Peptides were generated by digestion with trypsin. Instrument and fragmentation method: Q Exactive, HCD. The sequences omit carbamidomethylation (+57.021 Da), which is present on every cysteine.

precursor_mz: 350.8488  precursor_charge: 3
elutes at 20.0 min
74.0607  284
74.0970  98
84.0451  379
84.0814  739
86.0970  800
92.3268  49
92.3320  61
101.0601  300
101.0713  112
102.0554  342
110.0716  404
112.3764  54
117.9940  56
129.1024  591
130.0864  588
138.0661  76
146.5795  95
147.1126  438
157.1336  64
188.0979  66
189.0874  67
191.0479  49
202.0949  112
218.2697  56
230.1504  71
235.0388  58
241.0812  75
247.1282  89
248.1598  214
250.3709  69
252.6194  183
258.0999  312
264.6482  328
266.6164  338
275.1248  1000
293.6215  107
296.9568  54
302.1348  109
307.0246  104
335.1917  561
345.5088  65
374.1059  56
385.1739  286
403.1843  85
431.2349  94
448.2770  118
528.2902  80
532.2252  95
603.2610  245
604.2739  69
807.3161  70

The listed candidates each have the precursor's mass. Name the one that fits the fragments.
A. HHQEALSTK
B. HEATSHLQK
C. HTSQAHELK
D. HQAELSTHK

(A)

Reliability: very strong
Ions assigned: 74.0607 y1(2+), 84.0451 immonium E-H2O, 84.0814 immonium K-NH3, 86.0970 immonium L/I, 101.0713 immonium Q, 102.0554 immonium E, 110.0716 immonium H, 129.1024 y1-H2O, 130.0864 y1-NH3, 138.0661 b2(2+), 147.1126 y1, 189.0874 int(ST), 202.0949 b3(2+), 230.1504 y2-H2O, 247.1282 a2, 248.1598 y2, 258.0999 b4-NH3(2+), 266.6164 b4(2+), 275.1248 b2, 293.6215 b5-NH3(2+), 302.1348 b5(2+), 335.1917 y3, 385.1739 b3-H2O, 403.1843 b3, 448.2770 y4, 532.2252 b4, 603.2610 b5